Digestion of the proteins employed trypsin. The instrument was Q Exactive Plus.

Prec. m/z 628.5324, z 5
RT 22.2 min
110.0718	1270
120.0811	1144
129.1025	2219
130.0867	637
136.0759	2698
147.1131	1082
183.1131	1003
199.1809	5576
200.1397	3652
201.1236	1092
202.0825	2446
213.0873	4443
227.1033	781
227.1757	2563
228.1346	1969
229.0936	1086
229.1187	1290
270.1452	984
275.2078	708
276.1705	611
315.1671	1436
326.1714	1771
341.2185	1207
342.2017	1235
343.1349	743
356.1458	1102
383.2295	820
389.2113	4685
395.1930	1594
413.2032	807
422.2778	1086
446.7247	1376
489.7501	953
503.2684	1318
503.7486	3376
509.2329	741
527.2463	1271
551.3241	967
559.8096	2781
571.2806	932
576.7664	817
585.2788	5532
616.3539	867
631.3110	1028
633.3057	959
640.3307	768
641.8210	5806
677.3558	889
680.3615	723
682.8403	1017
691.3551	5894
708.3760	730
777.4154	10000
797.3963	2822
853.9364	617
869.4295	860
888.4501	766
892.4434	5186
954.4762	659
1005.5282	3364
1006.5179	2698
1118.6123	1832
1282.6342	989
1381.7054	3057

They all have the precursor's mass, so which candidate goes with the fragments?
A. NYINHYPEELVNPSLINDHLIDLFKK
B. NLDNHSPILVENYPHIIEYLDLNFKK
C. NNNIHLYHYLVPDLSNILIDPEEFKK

Answer: C (NNNIHLYHYLVPDLSNILIDPEEFKK). Count of matched b and y ions: 4 for A, 4 for B and 26 for C.

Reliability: 99%
Fragment matches:
y6	777.4154
b11²⁺	691.3551
b10²⁺	641.8210
IL-CO internal	199.1809
b9²⁺	585.2788
y7	892.4434
y6²⁺	389.2113
PD internal	213.0873
NI-CO internal	200.1397
b8²⁺	503.7486
y8	1005.5282
b11	1381.7054
b13²⁺	797.3963
y9²⁺	559.8096
Imm-Y	136.0759
IL internal	227.1757
SN internal	202.0825
y1-H2O	129.1025
NI internal	228.1346
y9	1118.6123
PDL internal	326.1714
LSN internal	315.1671
y7²⁺	446.7247
y8²⁺	503.2684
DL internal	229.1187
PDLSN internal	527.2463
Imm-H	110.0718
LID internal	342.2017
NIL internal	341.2185
Imm-F	120.0811
PEE internal	356.1458
LS internal	201.1236
b2	229.0936
y3	422.2778
y1	147.1131
PEEFK internal	631.3110
b11-NH3²⁺	682.8403
LS-H2O internal	183.1131
b10	1282.6342
y4	551.3241
b10-NH3²⁺	633.3057
y10²⁺	616.3539
b7	869.4295
b9-NH3²⁺	576.7664
PDLS internal	413.2032
PE internal	227.1033
PDLSNI internal	640.3307
b15-H2O²⁺	888.4501
b3	343.1349
y12-NH3²⁺	708.3760
y5	680.3615
y2	275.2078
b16²⁺	954.4762
y1-NH3	130.0867
b14²⁺	853.9364
FK internal	276.1705